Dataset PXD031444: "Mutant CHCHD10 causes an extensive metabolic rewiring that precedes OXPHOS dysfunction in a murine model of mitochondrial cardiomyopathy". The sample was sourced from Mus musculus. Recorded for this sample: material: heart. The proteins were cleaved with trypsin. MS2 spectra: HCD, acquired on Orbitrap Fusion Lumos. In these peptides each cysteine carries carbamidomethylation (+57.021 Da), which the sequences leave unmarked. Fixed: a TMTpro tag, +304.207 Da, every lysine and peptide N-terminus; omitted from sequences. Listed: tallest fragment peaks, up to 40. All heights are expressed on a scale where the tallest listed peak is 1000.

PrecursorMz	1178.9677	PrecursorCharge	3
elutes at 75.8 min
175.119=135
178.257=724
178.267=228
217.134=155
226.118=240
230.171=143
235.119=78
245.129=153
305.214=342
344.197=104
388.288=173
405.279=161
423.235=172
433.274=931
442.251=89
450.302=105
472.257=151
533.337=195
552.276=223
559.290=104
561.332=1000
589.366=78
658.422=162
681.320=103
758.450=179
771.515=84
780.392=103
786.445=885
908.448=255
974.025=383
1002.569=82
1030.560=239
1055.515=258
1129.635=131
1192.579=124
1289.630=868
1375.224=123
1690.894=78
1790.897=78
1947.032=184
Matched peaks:
175.119  y1 +R
423.235  y3 +TF
552.276  y4 +E
681.320  y5 +E
780.392  y6 +V
908.448  y8 +GA
1055.515  y9 +F
1192.579  y10 +H
1289.630  y11 +P
1947.032  y14 +PQK
974.025  y14 2+
1375.224  y21 2+
433.274  b1 +Q
561.332  b2 +Q
786.445  b4 +PQ
1030.560  b6 +PF
1129.635  b7 +V
405.279  a1
533.337  a2
758.450  a4
1002.569  a6
217.134  int. PF-CO
226.118  int. QP
235.119  int. PH
245.129  int. PF
344.197  int. PFV
472.257  int. QPFV
559.290  int. PFVQS
658.422  int. PQK
305.214  cleaved tag
Putative peptide: QQPQPFVQSMLPQKPHFGAVEETFR, probability 0.99
Mods: only the fixed ones
Theoretical neutral mass: 3533.8739 Da
Mass error: +2.1 ppm
Intensity explained: 82%
Backbone bonds with an ion: 15 of 24
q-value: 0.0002
Species: Mus musculus